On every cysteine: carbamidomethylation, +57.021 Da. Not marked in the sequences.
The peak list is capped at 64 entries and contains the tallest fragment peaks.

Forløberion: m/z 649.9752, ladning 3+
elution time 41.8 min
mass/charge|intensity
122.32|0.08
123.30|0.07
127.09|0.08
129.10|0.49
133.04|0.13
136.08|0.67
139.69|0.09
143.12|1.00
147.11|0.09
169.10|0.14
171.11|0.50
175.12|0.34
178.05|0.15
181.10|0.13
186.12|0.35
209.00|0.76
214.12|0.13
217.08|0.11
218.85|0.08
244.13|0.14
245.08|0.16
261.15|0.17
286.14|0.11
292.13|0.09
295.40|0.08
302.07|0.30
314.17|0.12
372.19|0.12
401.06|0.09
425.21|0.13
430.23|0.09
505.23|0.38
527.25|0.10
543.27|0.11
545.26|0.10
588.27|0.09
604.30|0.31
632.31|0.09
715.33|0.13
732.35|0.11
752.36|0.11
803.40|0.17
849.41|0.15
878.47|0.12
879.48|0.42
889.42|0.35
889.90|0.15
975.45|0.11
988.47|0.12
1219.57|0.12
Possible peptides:
  AVDESVKDETAAQVDENK [99%]
Chemical formula: C79H130N22O35 | Calculated monoisotopic mass: 1946.9069 Da | Organism: Liquorilactobacillus hordei | Measured neutral mass: 1946.904 Da | Stretches of unproven order: A1-V2, E4-A11, D15-E16
Peak identities:
- y1, 147.11
- y2, 261.15
- y4, 505.23
- y5, 604.30
- y6, 732.35
- y7, 803.40
- y16^2, 889.42
- b2, 171.11
- b3, 286.14
- y1-18, 129.10
- y2-17, 244.13
- y3-18, 372.19
- y6-17, 715.33
- a2, 143.12
- internal SVKD, 430.23

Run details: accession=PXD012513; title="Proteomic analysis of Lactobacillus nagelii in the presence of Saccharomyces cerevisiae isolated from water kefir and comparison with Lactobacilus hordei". The sample: organism: Liquorilactobacillus hordei; strain: TMW 1.1822; material: whole culture cells; treatment: none (single culture); time: 10 hour; medium: water kefir medium. The digest was prepared with trypsin. The mass spectrometer used was Q Exactive HF, with HCD as the fragmentation method.